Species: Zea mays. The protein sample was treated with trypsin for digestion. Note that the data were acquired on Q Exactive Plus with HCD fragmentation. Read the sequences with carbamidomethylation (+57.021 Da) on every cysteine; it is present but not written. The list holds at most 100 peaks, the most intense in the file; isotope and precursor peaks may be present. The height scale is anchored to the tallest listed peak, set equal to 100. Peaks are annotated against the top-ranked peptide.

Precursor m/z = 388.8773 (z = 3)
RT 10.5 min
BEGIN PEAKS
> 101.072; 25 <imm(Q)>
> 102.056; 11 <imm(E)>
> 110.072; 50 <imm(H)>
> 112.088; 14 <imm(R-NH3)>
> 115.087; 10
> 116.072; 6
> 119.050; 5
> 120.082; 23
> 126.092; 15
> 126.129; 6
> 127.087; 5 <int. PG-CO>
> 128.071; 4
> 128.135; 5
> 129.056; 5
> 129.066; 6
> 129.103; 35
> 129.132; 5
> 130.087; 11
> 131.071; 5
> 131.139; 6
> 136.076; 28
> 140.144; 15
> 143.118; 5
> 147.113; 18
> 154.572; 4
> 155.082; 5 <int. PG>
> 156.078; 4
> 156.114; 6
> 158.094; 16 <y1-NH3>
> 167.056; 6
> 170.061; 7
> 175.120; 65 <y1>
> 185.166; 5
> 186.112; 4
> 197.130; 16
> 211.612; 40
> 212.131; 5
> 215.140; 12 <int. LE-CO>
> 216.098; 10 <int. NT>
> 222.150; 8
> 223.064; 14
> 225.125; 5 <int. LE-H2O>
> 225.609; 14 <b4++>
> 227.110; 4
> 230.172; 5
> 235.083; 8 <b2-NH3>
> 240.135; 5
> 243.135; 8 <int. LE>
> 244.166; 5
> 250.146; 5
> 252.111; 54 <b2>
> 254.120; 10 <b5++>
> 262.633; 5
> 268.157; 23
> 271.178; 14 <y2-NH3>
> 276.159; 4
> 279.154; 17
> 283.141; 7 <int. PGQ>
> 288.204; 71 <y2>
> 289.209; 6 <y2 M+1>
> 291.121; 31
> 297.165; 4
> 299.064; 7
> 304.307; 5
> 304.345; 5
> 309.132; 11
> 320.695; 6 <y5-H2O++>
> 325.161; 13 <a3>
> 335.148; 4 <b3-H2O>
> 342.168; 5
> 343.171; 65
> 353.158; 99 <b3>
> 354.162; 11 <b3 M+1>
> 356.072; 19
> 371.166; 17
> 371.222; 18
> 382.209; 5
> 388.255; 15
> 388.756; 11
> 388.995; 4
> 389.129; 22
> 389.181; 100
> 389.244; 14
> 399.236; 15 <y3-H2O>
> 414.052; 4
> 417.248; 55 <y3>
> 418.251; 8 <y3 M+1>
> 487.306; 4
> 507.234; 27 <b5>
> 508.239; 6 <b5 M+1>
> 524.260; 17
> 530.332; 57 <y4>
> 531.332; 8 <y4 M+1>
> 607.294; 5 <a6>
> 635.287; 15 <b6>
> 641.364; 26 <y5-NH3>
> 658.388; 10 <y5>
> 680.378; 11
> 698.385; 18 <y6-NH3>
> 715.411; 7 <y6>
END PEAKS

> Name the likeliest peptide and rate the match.
* HNTPGQLELR [99%]

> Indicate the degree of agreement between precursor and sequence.
Error in ppm: +4.6 (calculated m/z 388.8755).